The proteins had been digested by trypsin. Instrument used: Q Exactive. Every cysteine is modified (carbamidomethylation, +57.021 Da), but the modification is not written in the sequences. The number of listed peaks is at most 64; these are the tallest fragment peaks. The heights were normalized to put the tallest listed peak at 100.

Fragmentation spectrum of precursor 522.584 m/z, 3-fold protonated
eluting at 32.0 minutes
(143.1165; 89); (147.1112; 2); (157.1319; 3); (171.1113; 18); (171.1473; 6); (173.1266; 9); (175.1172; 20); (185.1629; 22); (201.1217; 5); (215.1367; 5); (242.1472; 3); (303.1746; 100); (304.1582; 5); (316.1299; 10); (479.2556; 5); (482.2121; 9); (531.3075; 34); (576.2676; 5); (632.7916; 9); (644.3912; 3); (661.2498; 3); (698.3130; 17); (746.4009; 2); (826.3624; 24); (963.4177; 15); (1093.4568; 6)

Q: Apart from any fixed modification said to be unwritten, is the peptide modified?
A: Modifications to report: none.

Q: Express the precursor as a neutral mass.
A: First m/z − 1.00728, then × 3: 1564.730 Da.

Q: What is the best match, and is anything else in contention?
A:
- GIMTTVHSYTGDQR, very strong, 99%

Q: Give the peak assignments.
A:
175.1172: y(1)
303.1746: y(2)
576.2676: y(5)
826.3624: y(7)
963.4177: y(8)
482.2121: y(8)^2+
632.7916: y(11)^2+
698.3130: y(12)^2+
171.1113: b(2)
143.1165: a(2)
173.1266: int TV-28
201.1217: int TV

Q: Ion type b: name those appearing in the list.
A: b2.

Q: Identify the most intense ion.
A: m/z 303.1746 is assigned as y(2), that is, the last 2 residues (QR), charge 1+.

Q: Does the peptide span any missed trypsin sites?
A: It has none.

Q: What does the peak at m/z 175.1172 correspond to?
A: mz=175.1172; ion=y(1); description=the last residue (R), charge 1+